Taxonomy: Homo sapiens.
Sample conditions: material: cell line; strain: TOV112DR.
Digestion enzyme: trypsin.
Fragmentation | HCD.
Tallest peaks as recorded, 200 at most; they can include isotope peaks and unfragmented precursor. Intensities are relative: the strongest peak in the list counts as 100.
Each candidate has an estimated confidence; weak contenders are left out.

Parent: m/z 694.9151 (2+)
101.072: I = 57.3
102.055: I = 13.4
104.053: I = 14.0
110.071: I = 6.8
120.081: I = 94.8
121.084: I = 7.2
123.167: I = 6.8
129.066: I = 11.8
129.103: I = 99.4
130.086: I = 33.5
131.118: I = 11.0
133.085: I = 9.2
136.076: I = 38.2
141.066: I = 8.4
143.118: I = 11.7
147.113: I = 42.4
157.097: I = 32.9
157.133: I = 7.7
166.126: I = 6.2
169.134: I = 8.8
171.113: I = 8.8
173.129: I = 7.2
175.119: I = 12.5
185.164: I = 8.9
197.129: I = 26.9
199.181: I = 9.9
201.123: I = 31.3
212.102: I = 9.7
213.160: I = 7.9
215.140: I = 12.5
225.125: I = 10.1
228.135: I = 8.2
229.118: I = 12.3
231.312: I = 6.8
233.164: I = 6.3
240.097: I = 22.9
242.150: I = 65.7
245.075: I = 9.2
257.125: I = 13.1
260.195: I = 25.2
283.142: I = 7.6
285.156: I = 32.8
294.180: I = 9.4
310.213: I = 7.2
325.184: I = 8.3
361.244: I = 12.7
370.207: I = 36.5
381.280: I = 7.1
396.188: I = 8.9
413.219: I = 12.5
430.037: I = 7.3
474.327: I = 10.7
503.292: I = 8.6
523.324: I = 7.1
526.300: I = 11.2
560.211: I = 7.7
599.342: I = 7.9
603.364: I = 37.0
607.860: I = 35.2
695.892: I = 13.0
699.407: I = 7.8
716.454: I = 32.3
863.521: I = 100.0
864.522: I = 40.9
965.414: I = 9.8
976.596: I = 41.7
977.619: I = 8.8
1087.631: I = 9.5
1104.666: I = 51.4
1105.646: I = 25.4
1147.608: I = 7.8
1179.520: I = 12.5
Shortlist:
- [+43.0058]-LQQIFIELTLK [50%]
- [+43.0058]-LQQLFIELTLK [50%]
The I/L forms fit the peaks equally well.
Fragment assignments for the first candidate: 863.521 = y7, 129.103 = a1, 120.081 = F immonium, 242.150 = internal-QI, 101.072 = Q immonium, 1104.666 = y9, 147.113 = y1, 864.522 = y7 isotope, 603.364 = y5, 370.207 = internal-QQI, 607.860 = y10-H2O++, 130.086 = y1-NH3, 157.097 = b1, 285.156 = b2, 716.454 = y6, 197.129 = internal-LT-H2O, 260.195 = y2, 102.055 = E immonium, 257.125 = internal-QQ, 361.244 = y3, 215.140 = internal-LT, 526.300 = b4, 474.327 = y4, 1087.631 = y9-NH3, 396.188 = b3-NH3, 121.084 = F immonium isotope